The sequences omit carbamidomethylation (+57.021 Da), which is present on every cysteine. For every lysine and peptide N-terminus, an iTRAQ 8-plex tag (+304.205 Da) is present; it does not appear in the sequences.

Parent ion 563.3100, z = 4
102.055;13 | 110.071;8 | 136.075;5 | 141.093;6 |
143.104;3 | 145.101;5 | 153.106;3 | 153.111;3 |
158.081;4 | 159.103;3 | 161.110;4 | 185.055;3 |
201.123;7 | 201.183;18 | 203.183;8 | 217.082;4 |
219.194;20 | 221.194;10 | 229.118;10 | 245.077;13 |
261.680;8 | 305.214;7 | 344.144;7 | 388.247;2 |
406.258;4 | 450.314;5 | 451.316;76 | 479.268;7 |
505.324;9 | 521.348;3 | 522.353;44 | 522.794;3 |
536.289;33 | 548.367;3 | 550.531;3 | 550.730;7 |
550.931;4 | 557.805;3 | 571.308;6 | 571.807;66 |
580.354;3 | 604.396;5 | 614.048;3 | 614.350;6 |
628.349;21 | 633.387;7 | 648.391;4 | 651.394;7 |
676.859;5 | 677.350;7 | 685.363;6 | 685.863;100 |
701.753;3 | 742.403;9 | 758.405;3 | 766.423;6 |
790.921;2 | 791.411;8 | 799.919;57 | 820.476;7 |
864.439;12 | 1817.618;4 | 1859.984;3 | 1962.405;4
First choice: none found
Precursor neutral mass: 2249.211 Da

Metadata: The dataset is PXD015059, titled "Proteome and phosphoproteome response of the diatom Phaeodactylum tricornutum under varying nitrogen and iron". This one is from Phaeodactylum tricornutum. Sample details: material: cells; fraction: fraction 1. Analysis was carried out on LTQ Orbitrap Velos.